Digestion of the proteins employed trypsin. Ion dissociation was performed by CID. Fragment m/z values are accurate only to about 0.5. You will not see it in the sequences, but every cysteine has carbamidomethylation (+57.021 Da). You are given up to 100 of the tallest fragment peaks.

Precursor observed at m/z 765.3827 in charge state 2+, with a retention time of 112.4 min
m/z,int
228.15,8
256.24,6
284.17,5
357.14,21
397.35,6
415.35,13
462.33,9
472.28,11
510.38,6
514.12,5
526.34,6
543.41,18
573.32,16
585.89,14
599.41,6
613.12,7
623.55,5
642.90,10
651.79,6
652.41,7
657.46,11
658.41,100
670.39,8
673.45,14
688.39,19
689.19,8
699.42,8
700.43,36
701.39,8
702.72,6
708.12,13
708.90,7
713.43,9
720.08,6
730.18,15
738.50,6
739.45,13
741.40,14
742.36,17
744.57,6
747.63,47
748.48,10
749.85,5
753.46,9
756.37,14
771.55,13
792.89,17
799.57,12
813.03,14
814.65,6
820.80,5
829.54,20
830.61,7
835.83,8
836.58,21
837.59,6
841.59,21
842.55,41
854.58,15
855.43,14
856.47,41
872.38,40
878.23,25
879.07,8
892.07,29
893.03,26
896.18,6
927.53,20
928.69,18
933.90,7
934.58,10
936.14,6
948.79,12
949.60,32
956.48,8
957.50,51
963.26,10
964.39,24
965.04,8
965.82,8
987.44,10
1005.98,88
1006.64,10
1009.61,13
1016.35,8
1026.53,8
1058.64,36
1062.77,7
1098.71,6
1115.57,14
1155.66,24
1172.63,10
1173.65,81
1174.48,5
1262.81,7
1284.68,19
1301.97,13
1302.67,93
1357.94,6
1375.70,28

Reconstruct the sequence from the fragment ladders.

With m/z 765.3827 and charge 2+, the precursor has a neutral mass of 1528.751 Da.

y ladder as read from the C-terminus, with water plus a proton (19.018) as the base:
y ion 415.35: +396.33 = a gap, left open
y ion 543.41: +128.06 = K/Q
y ion 658.41: +115.00 = D
y ion 771.55: +113.14 = L/I
y ion 842.55: +71.00 = A
y ion 957.50: +114.95 = D
y ion 1058.64: +101.14 = T
y ion 1173.65: +115.01 = D
y ion 1302.67: +129.02 = E
Subtracting the last y ion from MH+: 227.09 = perhaps A + R, or K/Q + V, or L/I + N (order unknown)

Reading from the N-terminal end, the b series starts at a proton (1.007):
b2 228.15: +227.14 = perhaps A + R, or K/Q + V, or L/I + N (order unknown)
b3 357.14: +128.99 = E
b4 472.28: +115.14 = D
b5 573.32: +101.04 = T
b6 688.39: +115.07 = D
b8 872.38: +183.99 = perhaps A + L/I, or P + S (order unknown)
b9 987.44: +115.06 = D
b10 1115.57: +128.13 = K/Q
b12 1375.70: +260.13 = perhaps E + M, or F + L/I, or L/I + M(+15.99), or P + Y (order unknown)
Last b ion to MH+ minus water: 136.05 = a gap, left open

Together the steps give [227.14 Da]EDTDALD(K/Q)[260.13 Da][136.05 Da], with each open stretch written as its mass. L = Leu or Ile.

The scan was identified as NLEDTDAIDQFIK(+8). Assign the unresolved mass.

The gap of 227.14 is NL, calculated 227.127.
The gap of 260.13 is FI, calculated 260.152.
The gap of 136.05 is K(+8), calculated 136.109.
Calculated mass 1528.750 Da; observed 1528.751 Da.

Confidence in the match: very high
Annotation: 228.15 (b_2); 357.14 (b_3); 397.35 (y_3-H2O); 415.35 (y_3); 472.28 (b_4); 526.34 (y_4-NH3); 543.41 (y_4); 573.32 (b_5); 651.79 (y_11(2+)); 658.41 (y_5); 670.39 (b_6-H2O); 688.39 (b_6); 689.19 (b_6+i); 699.42 (y_12-H2O(2+)); 741.40 (b_7-H2O); 742.36 (b_7-NH3); 753.46 (y_6-H2O); 756.37 (precursor-H2O(2+)); 771.55 (y_6); 842.55 (y_7); 872.38 (b_8); 957.50 (y_8); 987.44 (b_9); 1058.64 (y_9); 1115.57 (b_10); 1155.66 (y_10-H2O); 1173.65 (y_10); 1174.48 (y_10+i); 1284.68 (y_11-H2O); 1302.67 (y_11); 1375.70 (b_12)